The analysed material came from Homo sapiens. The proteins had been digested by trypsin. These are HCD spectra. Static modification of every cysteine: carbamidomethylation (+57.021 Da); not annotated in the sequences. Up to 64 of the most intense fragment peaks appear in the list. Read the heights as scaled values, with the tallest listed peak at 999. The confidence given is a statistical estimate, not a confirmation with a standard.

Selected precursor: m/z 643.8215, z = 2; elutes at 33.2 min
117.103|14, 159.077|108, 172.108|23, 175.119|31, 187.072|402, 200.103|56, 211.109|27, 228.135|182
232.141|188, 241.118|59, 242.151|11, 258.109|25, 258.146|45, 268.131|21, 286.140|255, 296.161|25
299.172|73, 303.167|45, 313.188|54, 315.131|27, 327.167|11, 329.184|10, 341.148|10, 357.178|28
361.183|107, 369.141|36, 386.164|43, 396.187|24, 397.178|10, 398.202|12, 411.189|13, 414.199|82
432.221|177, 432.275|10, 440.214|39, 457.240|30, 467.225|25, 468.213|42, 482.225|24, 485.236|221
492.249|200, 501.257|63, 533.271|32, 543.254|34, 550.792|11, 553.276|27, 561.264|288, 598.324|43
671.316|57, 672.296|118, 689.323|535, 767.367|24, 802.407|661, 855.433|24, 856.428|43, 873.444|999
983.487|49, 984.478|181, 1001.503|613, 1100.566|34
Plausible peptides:
  DAVQALQEAQ[+0.9840]GR [firm]
Chemical formula: C52H87N17O21 | Calculated mass: 1285.6262 Da | Precursor mass error: +1.7 ppm | Intensity explained: 91% | Backbone bonds with an ion: 10 of 11 | Species: Homo sapiens
Peak labels:
y1: 175.119
y2: 232.141
y3: 361.183
y4: 432.221
y5: 561.264
y6: 689.323
y7: 802.407
y8: 873.444
y9: 1001.503
y9^2: 501.257
y10: 1100.566
y10^2: 550.792
b2: 187.072
b3: 286.140
b4: 414.199
b5: 485.236
b6: 598.324
y5-H2O: 543.254
y6-H2O: 671.316
y6-NH3: 672.296
y9-H2O: 983.487
y9-NH3: 984.478
y9-H2O^2: 492.249
b3-H2O: 268.131
b4-H2O: 396.187
b5-H2O: 467.225
b5-NH3: 468.213
a2: 159.077
a3: 258.146
a5: 457.240
QA-CO internal: 172.108
QA internal: 200.103
VQ internal: 228.135
LQ internal: 242.151
QE internal: 258.109
AVQ internal: 299.172
QAL internal: 313.188